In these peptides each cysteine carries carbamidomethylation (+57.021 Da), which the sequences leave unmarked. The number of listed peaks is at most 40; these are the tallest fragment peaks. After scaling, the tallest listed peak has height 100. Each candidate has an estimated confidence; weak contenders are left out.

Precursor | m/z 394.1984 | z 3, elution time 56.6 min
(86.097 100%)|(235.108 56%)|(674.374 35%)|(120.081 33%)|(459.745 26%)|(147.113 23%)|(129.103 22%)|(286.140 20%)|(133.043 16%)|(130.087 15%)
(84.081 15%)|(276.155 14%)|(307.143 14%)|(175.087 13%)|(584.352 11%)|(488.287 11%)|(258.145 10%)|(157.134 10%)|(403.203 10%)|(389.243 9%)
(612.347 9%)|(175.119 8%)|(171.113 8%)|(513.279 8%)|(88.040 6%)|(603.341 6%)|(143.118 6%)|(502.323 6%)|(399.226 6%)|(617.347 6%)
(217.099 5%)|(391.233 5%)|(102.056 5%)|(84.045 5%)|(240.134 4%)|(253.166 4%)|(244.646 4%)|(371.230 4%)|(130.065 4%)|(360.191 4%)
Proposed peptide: DFLRENVCK
Match probability: 0.98
Mods: only the fixed ones
Share of listed intensity explained: 62%
Bond coverage: 4 of 8
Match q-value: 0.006
Source protein: Saposin B-type domain-containing protein (spp-10, Q18276)
Protein positions: 164-172
Protein's organism: Caenorhabditis elegans
Stretches of unproven order: D1-F2, R4-V7
Assignments:
147.113: y1 +K
307.143: y2 +C
403.203: y6^2
459.745: y7^2 +L
129.103: y1-18
130.087: y1-17
88.040: a1
235.108: a2
513.279: internal LREN
84.045: immonium E-18
84.081: immonium K-17
86.097: immonium L/I
102.056: immonium E
120.081: immonium F
133.043: immonium C(cam)

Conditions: Organisms in this study: Caenorhabditis elegans and Homo sapiens. Digestion: trypsin. Fragment spectra were generated by HCD and measured on Q Exactive HF.